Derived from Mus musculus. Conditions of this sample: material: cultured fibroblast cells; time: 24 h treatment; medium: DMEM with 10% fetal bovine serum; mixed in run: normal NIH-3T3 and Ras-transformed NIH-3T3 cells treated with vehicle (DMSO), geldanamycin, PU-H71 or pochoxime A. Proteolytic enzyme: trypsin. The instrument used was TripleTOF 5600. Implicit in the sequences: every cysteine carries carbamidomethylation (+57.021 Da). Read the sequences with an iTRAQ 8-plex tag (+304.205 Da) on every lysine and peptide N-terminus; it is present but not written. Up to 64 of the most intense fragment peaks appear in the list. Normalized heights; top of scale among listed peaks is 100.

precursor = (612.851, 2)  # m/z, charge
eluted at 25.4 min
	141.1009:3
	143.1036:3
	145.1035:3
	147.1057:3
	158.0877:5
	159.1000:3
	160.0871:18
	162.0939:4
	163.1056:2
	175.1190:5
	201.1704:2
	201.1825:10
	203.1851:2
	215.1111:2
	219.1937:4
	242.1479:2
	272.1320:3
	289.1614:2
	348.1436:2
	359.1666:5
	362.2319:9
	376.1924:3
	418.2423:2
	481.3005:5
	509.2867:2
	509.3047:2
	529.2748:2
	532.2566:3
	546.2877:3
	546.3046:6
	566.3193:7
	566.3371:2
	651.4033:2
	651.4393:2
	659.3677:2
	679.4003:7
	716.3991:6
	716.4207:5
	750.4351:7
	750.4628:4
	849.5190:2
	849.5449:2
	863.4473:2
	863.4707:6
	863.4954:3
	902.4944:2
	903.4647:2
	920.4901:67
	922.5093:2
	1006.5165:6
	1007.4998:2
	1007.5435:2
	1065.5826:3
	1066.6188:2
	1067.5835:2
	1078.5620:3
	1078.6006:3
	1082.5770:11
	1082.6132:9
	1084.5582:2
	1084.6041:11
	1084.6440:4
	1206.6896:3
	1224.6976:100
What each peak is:
mz,ion
175.1190,y1
289.1614,y3
376.1924,y4
546.3046,y6
716.3991,y8
863.4707,y9
362.2319,b1
509.3047,b2
566.3193,b3
679.4003,b4
750.4351,b5
849.5190,b6
215.1111,y2-NH3
272.1320,y3-NH3
359.1666,y4-NH3
529.2748,y6-NH3
481.3005,a2
1224.6976,parent
Proposed peptides:
1. GFGIAVSGGR (confidence 99%)
PTMs: only the fixed ones
Monoisotopic mass: 1223.6929 Da
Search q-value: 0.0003
Protein match: Tight junction protein 2 (Tjp2, Q9Z0U1)
Organism: Mus musculus
Neutral mass: 1223.687 Da
Residues whose order the peaks leave open: none